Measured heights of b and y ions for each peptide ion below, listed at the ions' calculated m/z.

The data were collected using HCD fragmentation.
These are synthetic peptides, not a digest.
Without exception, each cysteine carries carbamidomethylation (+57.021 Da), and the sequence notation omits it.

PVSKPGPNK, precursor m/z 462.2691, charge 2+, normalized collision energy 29
* MZ:147.113; RelativeIntensity:9; ann:y1
* MZ:197.128; RelativeIntensity:33; ann:b2
* MZ:284.160; RelativeIntensity:9; ann:b3
* MZ:358.208; RelativeIntensity:4; ann:y3
* MZ:413.743; RelativeIntensity:5; ann:y8^2
* MZ:512.283; RelativeIntensity:58; ann:y5
* MZ:727.410; RelativeIntensity:100; ann:y7
* MZ:826.478; RelativeIntensity:38; ann:y8

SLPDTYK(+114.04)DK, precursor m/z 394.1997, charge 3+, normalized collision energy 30
* MZ:147.113; RelativeIntensity:21; ann:y1
* MZ:201.123; RelativeIntensity:57; ann:b2
* MZ:262.140; RelativeIntensity:35; ann:y2
* MZ:384.698; RelativeIntensity:2; ann:y5^2
* MZ:490.738; RelativeIntensity:71; ann:y7^2
* MZ:504.278; RelativeIntensity:69; ann:y3
* MZ:514.251; RelativeIntensity:2; ann:b5
* MZ:667.341; RelativeIntensity:41; ann:y4
* MZ:768.389; RelativeIntensity:79; ann:y5
* MZ:883.416; RelativeIntensity:100; ann:y6

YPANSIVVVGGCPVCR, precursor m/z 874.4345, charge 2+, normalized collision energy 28
* MZ:175.119; RelativeIntensity:11; ann:y1
* MZ:261.123; RelativeIntensity:20; ann:b2
* MZ:332.160; RelativeIntensity:11; ann:b3
* MZ:335.150; RelativeIntensity:3; ann:y2
* MZ:446.203; RelativeIntensity:10; ann:b4
* MZ:531.271; RelativeIntensity:15; ann:y4
* MZ:533.235; RelativeIntensity:12; ann:b5
* MZ:646.320; RelativeIntensity:14; ann:b6
* MZ:691.301; RelativeIntensity:6; ann:y5
* MZ:745.388; RelativeIntensity:15; ann:b7
* MZ:748.323; RelativeIntensity:18; ann:y6
* MZ:792.903; RelativeIntensity:11; ann:y15^2
* MZ:805.344; RelativeIntensity:97; ann:y7
* MZ:844.456; RelativeIntensity:11; ann:b8
* MZ:904.413; RelativeIntensity:78; ann:y8
* MZ:943.525; RelativeIntensity:8; ann:b9
* MZ:1003.481; RelativeIntensity:87; ann:y9
* MZ:1102.550; RelativeIntensity:100; ann:y10
* MZ:1215.634; RelativeIntensity:27; ann:y11
* MZ:1217.598; RelativeIntensity:2; ann:b12
* MZ:1302.666; RelativeIntensity:27; ann:y12
* MZ:1416.709; RelativeIntensity:22; ann:y13
* MZ:1487.746; RelativeIntensity:20; ann:y14

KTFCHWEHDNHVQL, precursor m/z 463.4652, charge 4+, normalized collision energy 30
* MZ:132.102; RelativeIntensity:75; ann:y1
* MZ:230.150; RelativeIntensity:4; ann:b2
* MZ:260.160; RelativeIntensity:11; ann:y2
* MZ:337.658; RelativeIntensity:6; ann:b5^2
* MZ:359.229; RelativeIntensity:1; ann:y3
* MZ:376.168; RelativeIntensity:7; ann:b8^3
* MZ:377.218; RelativeIntensity:2; ann:b3
* MZ:414.510; RelativeIntensity:2; ann:b9^3
* MZ:430.697; RelativeIntensity:23; ann:b6^2
* MZ:431.712; RelativeIntensity:5; ann:y7^2
* MZ:492.214; RelativeIntensity:8; ann:y11^3
* MZ:495.219; RelativeIntensity:7; ann:b7^2
* MZ:498.211; RelativeIntensity:88; ann:b11^3
* MZ:531.233; RelativeIntensity:41; ann:b12^3
* MZ:537.249; RelativeIntensity:19; ann:b4
* MZ:541.237; RelativeIntensity:4; ann:y12^3
* MZ:563.748; RelativeIntensity:2; ann:b8^2
* MZ:573.920; RelativeIntensity:25; ann:b13^3
* MZ:574.920; RelativeIntensity:22; ann:y13^3
* MZ:589.273; RelativeIntensity:4; ann:y9^2
* MZ:621.261; RelativeIntensity:11; ann:b9^2
* MZ:657.802; RelativeIntensity:2; ann:y10^2
* MZ:678.283; RelativeIntensity:39; ann:b10^2
* MZ:737.818; RelativeIntensity:16; ann:y11^2
* MZ:746.812; RelativeIntensity:100; ann:b11^2
* MZ:796.347; RelativeIntensity:30; ann:b12^2
* MZ:860.387; RelativeIntensity:4; ann:b6

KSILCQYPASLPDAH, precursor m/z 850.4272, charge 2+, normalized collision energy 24
* MZ:156.077; RelativeIntensity:100; ann:y1
* MZ:227.114; RelativeIntensity:25; ann:y2
* MZ:439.194; RelativeIntensity:100; ann:y4
* MZ:807.400; RelativeIntensity:50; ann:y8
* MZ:893.455; RelativeIntensity:50; ann:b7
* MZ:1261.661; RelativeIntensity:25; ann:b11

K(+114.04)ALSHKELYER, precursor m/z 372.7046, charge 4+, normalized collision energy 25
* MZ:175.119; RelativeIntensity:10; ann:y1
* MZ:234.116; RelativeIntensity:4; ann:y3^2
* MZ:290.658; RelativeIntensity:2; ann:y4^2
* MZ:304.162; RelativeIntensity:28; ann:y2
* MZ:314.182; RelativeIntensity:14; ann:b2
* MZ:325.507; RelativeIntensity:7; ann:y7^3
* MZ:354.517; RelativeIntensity:15; ann:y8^3
* MZ:392.212; RelativeIntensity:12; ann:y9^3
* MZ:415.891; RelativeIntensity:10; ann:y10^3
* MZ:419.227; RelativeIntensity:18; ann:y6^2
* MZ:427.266; RelativeIntensity:4; ann:b3
* MZ:467.225; RelativeIntensity:38; ann:y3
* MZ:487.756; RelativeIntensity:45; ann:y7^2
* MZ:531.272; RelativeIntensity:100; ann:y8^2
* MZ:580.309; RelativeIntensity:22; ann:y4
* MZ:587.814; RelativeIntensity:37; ann:y9^2
* MZ:623.333; RelativeIntensity:49; ann:y10^2
* MZ:709.352; RelativeIntensity:32; ann:y5
* MZ:837.446; RelativeIntensity:20; ann:y6
* MZ:1061.537; RelativeIntensity:1; ann:y8

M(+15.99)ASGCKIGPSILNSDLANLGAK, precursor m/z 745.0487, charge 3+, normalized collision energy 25
* MZ:147.113; RelativeIntensity:3; ann:y1
* MZ:218.150; RelativeIntensity:2; ann:y2
* MZ:219.080; RelativeIntensity:41; ann:b2
* MZ:275.171; RelativeIntensity:12; ann:y3
* MZ:306.112; RelativeIntensity:9; ann:b3
* MZ:363.133; RelativeIntensity:2; ann:b4
* MZ:388.255; RelativeIntensity:4; ann:y4
* MZ:444.743; RelativeIntensity:1; ann:y9^2
* MZ:459.712; RelativeIntensity:2; ann:b9^2
* MZ:501.764; RelativeIntensity:4; ann:y10^2
* MZ:502.298; RelativeIntensity:11; ann:y5
* MZ:503.228; RelativeIntensity:21; ann:b10^2
* MZ:523.164; RelativeIntensity:5; ann:b5
* MZ:558.306; RelativeIntensity:7; ann:y11^2
* MZ:559.770; RelativeIntensity:28; ann:b11^2
* MZ:573.336; RelativeIntensity:24; ann:y6
* MZ:614.848; RelativeIntensity:1; ann:y12^2
* MZ:616.312; RelativeIntensity:17; ann:b12^2
* MZ:651.259; RelativeIntensity:6; ann:b6
* MZ:658.364; RelativeIntensity:2; ann:y13^2
* MZ:673.334; RelativeIntensity:13; ann:b13^2
* MZ:686.420; RelativeIntensity:23; ann:y7
* MZ:706.891; RelativeIntensity:7; ann:y14^2
* MZ:716.850; RelativeIntensity:6; ann:b14^2
* MZ:735.402; RelativeIntensity:6; ann:y15^2
* MZ:764.343; RelativeIntensity:13; ann:b7
* MZ:774.363; RelativeIntensity:6; ann:b15^2
* MZ:791.944; RelativeIntensity:2; ann:y16^2
* MZ:801.446; RelativeIntensity:29; ann:y8
* MZ:821.364; RelativeIntensity:9; ann:b8
* MZ:830.905; RelativeIntensity:1; ann:b16^2
* MZ:855.991; RelativeIntensity:4; ann:y17^2
* MZ:866.424; RelativeIntensity:2; ann:b17^2
* MZ:888.479; RelativeIntensity:50; ann:y9
* MZ:923.445; RelativeIntensity:2; ann:b18^2
* MZ:936.006; RelativeIntensity:4; ann:y18^2
* MZ:964.517; RelativeIntensity:20; ann:y19^2
* MZ:979.987; RelativeIntensity:2; ann:b19^2
* MZ:1002.521; RelativeIntensity:100; ann:y10
* MZ:1005.449; RelativeIntensity:10; ann:b10
* MZ:1008.033; RelativeIntensity:41; ann:y20^2
* MZ:1043.552; RelativeIntensity:8; ann:y21^2
* MZ:1115.605; RelativeIntensity:39; ann:y11
* MZ:1118.533; RelativeIntensity:19; ann:b11
* MZ:1228.690; RelativeIntensity:3; ann:y12
* MZ:1231.617; RelativeIntensity:6; ann:b12
* MZ:1315.722; RelativeIntensity:2; ann:y13
* MZ:1412.774; RelativeIntensity:2; ann:y14
* MZ:1469.796; RelativeIntensity:5; ann:y15